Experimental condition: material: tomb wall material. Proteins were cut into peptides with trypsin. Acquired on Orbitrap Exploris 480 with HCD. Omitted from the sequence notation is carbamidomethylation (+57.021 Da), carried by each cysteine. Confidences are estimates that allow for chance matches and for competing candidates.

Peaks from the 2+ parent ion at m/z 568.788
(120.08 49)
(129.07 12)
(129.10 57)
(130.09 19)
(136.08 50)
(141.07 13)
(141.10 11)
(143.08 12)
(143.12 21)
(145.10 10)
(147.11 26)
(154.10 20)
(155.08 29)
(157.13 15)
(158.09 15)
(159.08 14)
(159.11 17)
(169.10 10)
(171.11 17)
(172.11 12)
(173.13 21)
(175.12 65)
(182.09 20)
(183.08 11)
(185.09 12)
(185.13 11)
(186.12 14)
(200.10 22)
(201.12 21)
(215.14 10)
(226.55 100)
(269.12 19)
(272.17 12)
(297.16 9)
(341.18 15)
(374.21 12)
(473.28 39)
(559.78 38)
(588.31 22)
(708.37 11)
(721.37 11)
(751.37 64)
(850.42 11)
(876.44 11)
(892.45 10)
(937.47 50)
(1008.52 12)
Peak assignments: immonium Y (136.08), int AS-H2O (141.07), int VA-CO (143.12), y1-NH3 (158.09), int AS (159.08), int VA (171.11), a2 (172.11), y1 (175.12), b2-H2O (182.09), b2-NH3 (183.08), b2 (200.10), b3-H2O (269.12), y3 (374.21), y4 (473.28), precursor-H2O²⁺ (559.78), y5 (588.31), y6 (751.37), y8 (937.47), y9 (1008.52)
Call: QASVYDVAQR 0.99
Modified residues: none | Elemental formula: C48H77N15O17 | Bond coverage: 7 of 9 | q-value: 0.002 | Measured neutral mass: 1135.561 Da | Order not fixed by the main ion series: S3-V4, A8-Q9